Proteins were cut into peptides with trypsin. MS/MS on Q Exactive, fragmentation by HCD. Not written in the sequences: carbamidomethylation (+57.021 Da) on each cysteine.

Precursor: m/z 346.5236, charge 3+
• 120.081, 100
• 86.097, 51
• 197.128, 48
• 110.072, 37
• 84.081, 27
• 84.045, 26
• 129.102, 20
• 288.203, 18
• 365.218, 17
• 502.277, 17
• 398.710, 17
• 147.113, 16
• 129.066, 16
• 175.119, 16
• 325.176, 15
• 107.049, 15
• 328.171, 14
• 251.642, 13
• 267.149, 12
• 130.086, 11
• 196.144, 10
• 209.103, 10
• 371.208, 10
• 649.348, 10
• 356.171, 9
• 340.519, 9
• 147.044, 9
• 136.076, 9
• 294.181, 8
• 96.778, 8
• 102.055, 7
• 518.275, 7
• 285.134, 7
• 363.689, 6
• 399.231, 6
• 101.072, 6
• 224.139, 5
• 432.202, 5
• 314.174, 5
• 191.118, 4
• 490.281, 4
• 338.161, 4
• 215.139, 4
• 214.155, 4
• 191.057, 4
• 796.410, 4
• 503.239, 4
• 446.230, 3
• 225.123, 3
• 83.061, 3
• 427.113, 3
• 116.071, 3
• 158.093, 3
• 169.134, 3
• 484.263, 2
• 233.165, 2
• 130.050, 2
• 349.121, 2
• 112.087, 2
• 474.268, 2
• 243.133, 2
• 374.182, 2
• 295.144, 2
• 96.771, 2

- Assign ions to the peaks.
  147.113 y(1)+; 294.181 y(2)+; 365.218 y(3)+; 502.277 y(4)+; 251.642 y(4)++; 649.348 y(5)+; 325.176 y(5)++; 796.410 y(6)+; 398.710 y(6)++; 446.230 b(7)++; 129.102 y(1)-H2O+; 130.086 y(1)-NH3+; 484.263 y(4)-H2O+; 224.139 b(2)-H2O+; 225.123 b(2)-NH3+; 371.208 b(3)-H2O+; 518.275 b(4)-H2O+; 328.171 b(5)-H2O++; 363.689 b(6)-H2O++; 101.072 a(1)+; 214.155 a(2)+; 340.519 prec-H2O+++; 209.103 int. HA; 267.149 int. FF-CO; 285.134 int. FH; 295.144 int. FF; 356.171 int. FHA; 432.202 int. FFH; 503.239 int. FFHA; 84.045 Q-NH3 immonium; 84.081 K-NH3 immonium; 86.097 L/I immonium; 110.072 H immonium; 120.081 F immonium

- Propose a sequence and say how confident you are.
  QIFFHAFK
Assignment confidence: 99%

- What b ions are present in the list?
  b7.

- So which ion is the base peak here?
  The peak at m/z 120.081 is assigned to F immonium, which represents the immonium ion of phenylalanine.

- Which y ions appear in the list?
  y1, y2, y3, y4, y5 and y6.

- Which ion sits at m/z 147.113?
  The peak at m/z 147.113 is y(1)+: the last residue (K), charge 1+.